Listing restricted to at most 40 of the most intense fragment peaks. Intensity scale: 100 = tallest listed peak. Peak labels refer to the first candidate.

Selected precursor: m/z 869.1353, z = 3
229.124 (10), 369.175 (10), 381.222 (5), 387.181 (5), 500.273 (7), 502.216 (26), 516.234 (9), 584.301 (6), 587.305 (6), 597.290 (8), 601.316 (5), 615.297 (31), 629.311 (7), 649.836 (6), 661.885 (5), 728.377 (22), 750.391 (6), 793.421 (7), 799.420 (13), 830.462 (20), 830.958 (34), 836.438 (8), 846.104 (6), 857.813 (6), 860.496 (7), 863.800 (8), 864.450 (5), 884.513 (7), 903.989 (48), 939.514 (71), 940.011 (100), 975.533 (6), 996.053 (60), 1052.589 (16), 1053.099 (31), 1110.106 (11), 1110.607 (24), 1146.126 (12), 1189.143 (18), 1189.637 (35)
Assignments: 369.175 is b4-H2O | 387.181 is b4 | 500.273 is y4-NH3 | 502.216 is b5 | 587.305 is a6 | 597.290 is b6-H2O | 615.297 is b6 | 728.377 is b7 | 799.420 is b8 | 830.462 is y15++ | 830.958 is y15++ isotope | 903.989 is y16++ | 939.514 is y17++ | 940.011 is y17++ isotope | 996.053 is y18++ | 1052.589 is y19++ | 1053.099 is y19++ isotope | 1110.106 is y20++ | 1110.607 is y20++ isotope | 1189.143 is y22++ | 1189.637 is y22++ isotope
Peptide matches:
  VESADLLAFPAYLLGIDSGRLQEK (high)
PTMs: none | Monoisotopic mass: 2604.3799 Da | Mass error: +1.6 ppm | Share of listed intensity explained: 82% | Bonds covered: 7 of 23 | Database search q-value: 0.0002 | Protein: Myosin IF (MYO1F, F1MMC7) | Protein's organism: Bos taurus | Measured neutral mass: 2604.384 Da | Order not shown by the fragments: V1-E2, S3-A4, P10-K24

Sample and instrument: Source organism: Bos taurus. The sample: material: feces; setting: rewilded free-ranging herd, forest and coastal foraging; extract: microbial cell protein, in-gel tryptic digest. Digestion was done with trypsin. The mass spectrometer was timsTOF Pro.